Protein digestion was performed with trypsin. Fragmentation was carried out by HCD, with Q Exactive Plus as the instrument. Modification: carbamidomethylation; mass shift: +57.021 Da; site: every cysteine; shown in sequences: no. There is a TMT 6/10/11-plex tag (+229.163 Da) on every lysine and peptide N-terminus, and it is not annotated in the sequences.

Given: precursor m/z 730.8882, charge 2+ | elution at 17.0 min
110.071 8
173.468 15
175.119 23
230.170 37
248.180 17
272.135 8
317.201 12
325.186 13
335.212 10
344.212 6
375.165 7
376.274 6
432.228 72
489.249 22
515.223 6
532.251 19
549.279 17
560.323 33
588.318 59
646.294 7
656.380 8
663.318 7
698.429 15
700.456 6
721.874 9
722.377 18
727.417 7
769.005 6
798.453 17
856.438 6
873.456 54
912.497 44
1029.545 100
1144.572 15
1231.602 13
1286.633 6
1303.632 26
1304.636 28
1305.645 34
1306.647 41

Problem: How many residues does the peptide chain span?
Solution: 11 residues.

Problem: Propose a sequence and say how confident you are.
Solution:
#1 SN[Deamidated]GVPLNPYNR 99%

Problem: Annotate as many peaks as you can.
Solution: 175.119 y1, 549.279 y4, 663.318 y5, 873.456 y7, 1029.545 y9, 1144.572 y10, 317.201 b1, 432.228 b2, 489.249 b3, 588.318 b4, 798.453 b6, 912.497 b7, 272.135 y2-17, 532.251 y4-17, 646.294 y5-17, 560.323 a4, 721.874 prec-18^2, 722.377 prec-17^2, 325.186 int PLN, 375.165 int NPY, 230.170 whole tag

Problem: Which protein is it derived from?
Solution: NADH-ubiquinone oxidoreductase-like protein (CTHT_0063510, G0SEF0, Chaetomium thermophilum), residues 42 to 52.

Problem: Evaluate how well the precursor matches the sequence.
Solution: m/z calculated: 730.8884. Resulting error: -0.3 ppm.

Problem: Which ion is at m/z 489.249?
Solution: The signal at m/z 489.249 corresponds to b3, namely the first 3 residues (SNG), charge 1+.

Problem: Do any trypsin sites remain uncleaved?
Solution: Missed sites: 0.